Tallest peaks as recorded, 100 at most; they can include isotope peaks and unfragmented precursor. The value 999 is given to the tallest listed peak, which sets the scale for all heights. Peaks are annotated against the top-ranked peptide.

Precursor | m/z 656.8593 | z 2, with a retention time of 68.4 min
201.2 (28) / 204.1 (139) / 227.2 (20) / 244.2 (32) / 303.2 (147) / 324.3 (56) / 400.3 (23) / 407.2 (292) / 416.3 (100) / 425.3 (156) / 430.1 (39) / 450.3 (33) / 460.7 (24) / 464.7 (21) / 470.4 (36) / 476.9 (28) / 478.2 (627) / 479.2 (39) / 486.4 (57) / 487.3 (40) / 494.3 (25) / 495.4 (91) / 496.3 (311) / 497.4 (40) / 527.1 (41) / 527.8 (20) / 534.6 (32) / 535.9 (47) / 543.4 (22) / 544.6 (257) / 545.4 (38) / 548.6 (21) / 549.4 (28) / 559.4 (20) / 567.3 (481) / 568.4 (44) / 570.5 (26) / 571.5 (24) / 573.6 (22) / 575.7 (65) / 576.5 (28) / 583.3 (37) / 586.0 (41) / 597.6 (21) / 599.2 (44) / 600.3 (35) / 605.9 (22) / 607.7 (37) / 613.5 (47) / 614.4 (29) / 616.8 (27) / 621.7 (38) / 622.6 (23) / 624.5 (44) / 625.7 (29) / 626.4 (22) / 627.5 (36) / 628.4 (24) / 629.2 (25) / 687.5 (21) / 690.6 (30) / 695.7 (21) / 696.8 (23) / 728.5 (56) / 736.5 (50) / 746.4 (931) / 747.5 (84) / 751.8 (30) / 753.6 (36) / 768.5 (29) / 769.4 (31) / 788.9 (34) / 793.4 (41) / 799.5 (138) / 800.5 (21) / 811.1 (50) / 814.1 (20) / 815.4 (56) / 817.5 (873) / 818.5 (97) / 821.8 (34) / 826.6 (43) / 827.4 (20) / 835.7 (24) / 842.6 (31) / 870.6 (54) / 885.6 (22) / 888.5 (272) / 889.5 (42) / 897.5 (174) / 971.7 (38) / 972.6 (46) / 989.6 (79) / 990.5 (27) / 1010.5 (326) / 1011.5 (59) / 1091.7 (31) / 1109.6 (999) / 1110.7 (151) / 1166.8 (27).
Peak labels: 204.1 is y2, 303.2 is y3, 324.3 is b3, 407.2 is b4-H2O, 416.3 is y4, 425.3 is b4, 478.2 is b5-H2O, 487.3 is y5, 495.4 is y11++, 496.3 is b5, 497.4 is b5 isotope, 567.3 is b6, 568.4 is b6 isotope, 728.5 is y8-H2O, 746.4 is y8, 747.5 is y8 isotope, 769.4 is b8, 799.5 is y9-H2O, 800.5 is y9-H2O isotope, 817.5 is y9, 818.5 is y9 isotope, 870.6 is y10-H2O, 888.5 is y10, 889.5 is y10 isotope, 897.5 is b10, 989.6 is y11, 990.5 is y11 isotope, 1010.5 is b11, 1011.5 is b11 isotope, 1091.7 is b12-H2O, 1109.6 is b12, 1110.7 is b12 isotope, 1166.8 is b13
Match: [Gln->pyro-Glu]-QIVTAASDGAIVGK (prob. 0.99)
PTMs: cyclisation to pyroglutamate on the N-terminus; Intensity explained: 75%; Bond coverage: 10 of 13; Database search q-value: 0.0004; Source protein: Thioredoxin reductase (trxB, Q601C1); Location: 285-298

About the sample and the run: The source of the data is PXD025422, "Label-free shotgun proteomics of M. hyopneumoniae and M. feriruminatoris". Organisms in this study: Mesomycoplasma hyopneumoniae 232 and Mycoplasma feriruminatoris. For digestion, trypsin was used. Setup: LTQ Orbitrap Velos, CID. Fragment tolerance: 0.5 m/z.